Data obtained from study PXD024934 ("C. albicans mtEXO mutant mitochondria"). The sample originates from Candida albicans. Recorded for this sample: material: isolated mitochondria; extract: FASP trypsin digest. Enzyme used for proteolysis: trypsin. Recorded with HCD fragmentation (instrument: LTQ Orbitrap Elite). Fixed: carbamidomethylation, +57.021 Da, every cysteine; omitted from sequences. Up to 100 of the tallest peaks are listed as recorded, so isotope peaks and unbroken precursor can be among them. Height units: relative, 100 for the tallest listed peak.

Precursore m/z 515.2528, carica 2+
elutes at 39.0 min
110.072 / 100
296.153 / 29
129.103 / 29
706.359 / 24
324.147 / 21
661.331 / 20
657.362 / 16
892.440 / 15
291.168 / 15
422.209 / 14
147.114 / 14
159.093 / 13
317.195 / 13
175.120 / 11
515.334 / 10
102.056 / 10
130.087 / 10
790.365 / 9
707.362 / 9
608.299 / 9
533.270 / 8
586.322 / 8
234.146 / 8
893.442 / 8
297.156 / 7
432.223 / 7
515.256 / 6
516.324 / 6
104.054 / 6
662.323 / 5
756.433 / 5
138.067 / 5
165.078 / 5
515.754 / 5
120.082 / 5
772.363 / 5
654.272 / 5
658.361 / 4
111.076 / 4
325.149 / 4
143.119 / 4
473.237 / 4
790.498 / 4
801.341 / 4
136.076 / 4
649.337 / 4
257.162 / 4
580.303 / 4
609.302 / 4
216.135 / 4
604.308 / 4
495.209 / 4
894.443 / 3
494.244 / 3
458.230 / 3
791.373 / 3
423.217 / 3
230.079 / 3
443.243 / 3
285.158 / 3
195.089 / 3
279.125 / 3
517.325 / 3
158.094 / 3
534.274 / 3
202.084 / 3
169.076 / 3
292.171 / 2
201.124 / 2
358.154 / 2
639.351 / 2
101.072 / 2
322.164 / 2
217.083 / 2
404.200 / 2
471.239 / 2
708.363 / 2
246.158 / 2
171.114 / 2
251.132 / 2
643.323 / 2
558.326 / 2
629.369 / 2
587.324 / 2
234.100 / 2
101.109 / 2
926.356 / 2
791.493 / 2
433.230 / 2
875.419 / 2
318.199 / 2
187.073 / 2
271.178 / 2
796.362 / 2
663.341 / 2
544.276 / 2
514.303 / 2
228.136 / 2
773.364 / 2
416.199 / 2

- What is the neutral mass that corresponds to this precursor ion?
  1028.491 Da [(m/z − 1.00728) × 2].

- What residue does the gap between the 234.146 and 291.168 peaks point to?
  The distance between the peaks is 57.022, which fits the residue mass of glycine (G), 57.021.

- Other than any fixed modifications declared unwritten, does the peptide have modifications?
  Negative.

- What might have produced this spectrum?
  HWGGGIMGSK
Estimated confidence: 99%

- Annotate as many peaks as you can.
  * 110.07 = immonium H
* 296.15 = a2
* 129.10 = y1-H2O
* 706.36 = y8
* 324.15 = b2
* 892.44 = y9
* 291.17 = y3
* 422.21 = y4
* 147.11 = y1
* 159.09 = immonium W
* 130.09 = y1-NH3
* 707.36 = y8 iso1
* 608.30 = b6
* 234.15 = y2
* 893.44 = y9 iso1
* 297.16 = a2 iso1
* 515.26 = precursor 2+
* 104.05 = immonium M
* 515.75 = precursor 2+ iso1
* 111.08 = immonium H iso1
* 325.15 = b2 iso1
* 143.12 = internal-GI-CO
* 649.34 = y7
* 580.30 = a6
* 609.30 = b6 iso1
* 216.14 = y2-H2O
* 495.21 = b5
* 894.44 = y9 iso2
* 423.22 = y4 iso1
* 285.16 = internal-GGGI
* 292.17 = y3 iso1
* 358.15 = internal-WGGG
* 404.20 = y4-H2O
* 708.36 = y8 iso2
* 171.11 = internal-GI
* 101.11 = immonium K
* 875.42 = y9-NH3
* 796.36 = b8
* 228.14 = internal-GGI

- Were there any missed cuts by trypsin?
  Missed sites: 0.

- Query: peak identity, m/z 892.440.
  The ion y9 gives the peak at m/z 892.440; it corresponds to the last 9 residues (WGGGIMGSK), charge 1+.